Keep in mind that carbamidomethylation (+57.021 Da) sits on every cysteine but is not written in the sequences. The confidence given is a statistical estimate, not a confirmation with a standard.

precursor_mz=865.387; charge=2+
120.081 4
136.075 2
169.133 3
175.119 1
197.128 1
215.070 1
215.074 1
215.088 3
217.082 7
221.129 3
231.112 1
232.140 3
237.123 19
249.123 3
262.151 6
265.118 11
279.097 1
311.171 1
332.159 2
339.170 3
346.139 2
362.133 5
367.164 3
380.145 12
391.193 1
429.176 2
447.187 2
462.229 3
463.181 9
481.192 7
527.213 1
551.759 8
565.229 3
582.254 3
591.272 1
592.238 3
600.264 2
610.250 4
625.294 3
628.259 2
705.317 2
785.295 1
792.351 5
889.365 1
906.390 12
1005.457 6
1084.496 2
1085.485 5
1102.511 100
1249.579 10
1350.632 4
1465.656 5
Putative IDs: no confident match

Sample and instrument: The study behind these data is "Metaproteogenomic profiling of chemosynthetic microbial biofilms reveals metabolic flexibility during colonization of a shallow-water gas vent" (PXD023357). Experimental condition: organism: microbial mat metagenome (Epsilon- and Gammaproteobacteria); material: filamentous microbial biofilm; setting: shallow-water marine gas vent, about 3 m depth; extract: total protein, Laemmli buffer and urea, in-gel trypsin digest; method: label-free nanoLC-MS/MS, C18, Q Exactive HF, data-dependent acquisition. The proteins had been digested by trypsin.